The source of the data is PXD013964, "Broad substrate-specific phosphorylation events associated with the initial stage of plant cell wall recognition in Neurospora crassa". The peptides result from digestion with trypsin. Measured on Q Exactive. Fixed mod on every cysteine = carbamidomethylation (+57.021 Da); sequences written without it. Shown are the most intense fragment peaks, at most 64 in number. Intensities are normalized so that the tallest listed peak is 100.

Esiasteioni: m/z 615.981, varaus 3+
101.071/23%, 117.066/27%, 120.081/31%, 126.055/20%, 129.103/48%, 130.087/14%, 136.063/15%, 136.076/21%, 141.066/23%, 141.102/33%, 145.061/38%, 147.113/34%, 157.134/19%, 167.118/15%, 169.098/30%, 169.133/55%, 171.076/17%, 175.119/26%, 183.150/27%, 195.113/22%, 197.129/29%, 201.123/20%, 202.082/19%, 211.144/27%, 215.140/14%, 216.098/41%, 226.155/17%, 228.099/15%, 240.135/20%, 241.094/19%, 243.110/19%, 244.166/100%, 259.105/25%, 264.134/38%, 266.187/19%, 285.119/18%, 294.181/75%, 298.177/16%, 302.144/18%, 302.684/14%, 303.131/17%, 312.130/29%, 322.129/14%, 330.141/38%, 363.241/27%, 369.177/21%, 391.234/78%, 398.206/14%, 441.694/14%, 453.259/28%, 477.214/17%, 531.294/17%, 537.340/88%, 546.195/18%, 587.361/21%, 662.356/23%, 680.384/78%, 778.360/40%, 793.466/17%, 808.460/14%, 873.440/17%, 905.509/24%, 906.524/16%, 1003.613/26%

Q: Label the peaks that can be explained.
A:
| m/z | ion |
|---|---|
| 101.071 | Q immonium |
| 117.066 | a2 |
| 129.103 | y1-H2O |
| 130.087 | y1-NH3 |
| 145.061 | b2 |
| 147.113 | y1 |
| 202.082 | b3 |
| 226.155 | y2-H2O |
| 241.094 | b4-H2O |
| 243.110 | int(GGGA) |
| 244.166 | y2 |
| 259.105 | b4 |
| 285.119 | int(SQS-H2O) |
| 298.177 | int(SPI) |
| 302.144 | a5 |
| 303.131 | int(SQS) |
| 312.130 | b5-H2O |
| 330.141 | b5 |
| 680.384 | y6-H3PO4 |
| 778.360 | y6 |
| 793.466 | y7-H3PO4 |
| 873.440 | y7-H2O |
| 1003.613 | y9-H3PO4 |

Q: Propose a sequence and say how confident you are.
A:
1. SGGGAISQSPIIPNRS[+79.9663]PK (prob. 99%)

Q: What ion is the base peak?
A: The peak at m/z 244.166 is assigned to y2, which represents the last 2 residues (PK), charge 1+.

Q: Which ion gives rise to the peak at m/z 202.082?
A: m/z 202.082: b3, the first 3 residues (SGG), charge 1+.

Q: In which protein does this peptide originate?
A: NIMA interactive protein (NCU04570, Q1K666), residues 827 to 844.